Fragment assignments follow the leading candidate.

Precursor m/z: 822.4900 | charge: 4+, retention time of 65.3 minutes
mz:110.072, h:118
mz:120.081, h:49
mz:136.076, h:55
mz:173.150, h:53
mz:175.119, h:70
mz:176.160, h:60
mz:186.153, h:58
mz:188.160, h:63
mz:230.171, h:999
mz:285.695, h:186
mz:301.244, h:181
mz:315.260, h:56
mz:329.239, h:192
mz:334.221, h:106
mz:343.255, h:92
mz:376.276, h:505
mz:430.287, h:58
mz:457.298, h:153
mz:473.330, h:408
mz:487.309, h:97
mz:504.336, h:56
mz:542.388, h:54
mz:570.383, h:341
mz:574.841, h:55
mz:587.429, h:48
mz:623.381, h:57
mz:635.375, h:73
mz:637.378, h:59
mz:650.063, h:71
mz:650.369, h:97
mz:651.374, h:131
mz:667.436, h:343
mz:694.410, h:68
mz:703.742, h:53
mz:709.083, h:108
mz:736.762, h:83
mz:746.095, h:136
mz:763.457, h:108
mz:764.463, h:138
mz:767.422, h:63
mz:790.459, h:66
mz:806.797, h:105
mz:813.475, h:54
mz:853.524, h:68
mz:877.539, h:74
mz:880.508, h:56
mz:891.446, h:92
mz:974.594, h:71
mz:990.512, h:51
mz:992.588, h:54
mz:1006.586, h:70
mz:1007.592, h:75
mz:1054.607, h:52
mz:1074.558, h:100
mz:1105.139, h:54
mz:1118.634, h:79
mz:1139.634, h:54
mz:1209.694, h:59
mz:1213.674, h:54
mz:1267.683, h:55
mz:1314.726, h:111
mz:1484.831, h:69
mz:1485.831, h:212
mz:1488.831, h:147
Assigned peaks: Imm-F at 120.08, intact tag at 230.17, y(3)^2+ at 285.70, y(4)^2+ at 334.22, y(1) at 376.28, y(2) at 473.33, y(3) at 570.38, b(6)^2+ at 574.84, b(1) at 587.43, b(11)^3+ at 650.06, y(4) at 667.44, b(13)^3+ at 746.10, b(9)^2+ at 853.52, b(11)^2+ at 974.59, b(12)^2+ at 1054.61, b(13)^2+ at 1118.63, b(15)-H2O^2+ at 1209.69
Match: [TMT6plex]-K[TMT6plex]VFEGETVK[TMT6plex]LEC[Carbamidomethyl]QISAIPPPK[TMT6plex]
Probability correct: 99%
Modifications: a TMT 6/10/11-plex tag on the N-terminus, a TMT 6/10/11-plex tag on K1, a TMT 6/10/11-plex tag on K9, carbamidomethylation on C12 and a TMT 6/10/11-plex tag on K21
Calculated monoisotopic mass: 3285.9182 Da
Precursor error: +3.9 ppm
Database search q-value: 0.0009

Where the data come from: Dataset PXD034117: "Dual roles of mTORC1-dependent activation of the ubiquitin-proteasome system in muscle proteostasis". Sample source (organism): Mus musculus. Sample details: material: skeletal muscle. The proteins underwent trypsin digestion. Instrument for these spectra: Q Exactive HF.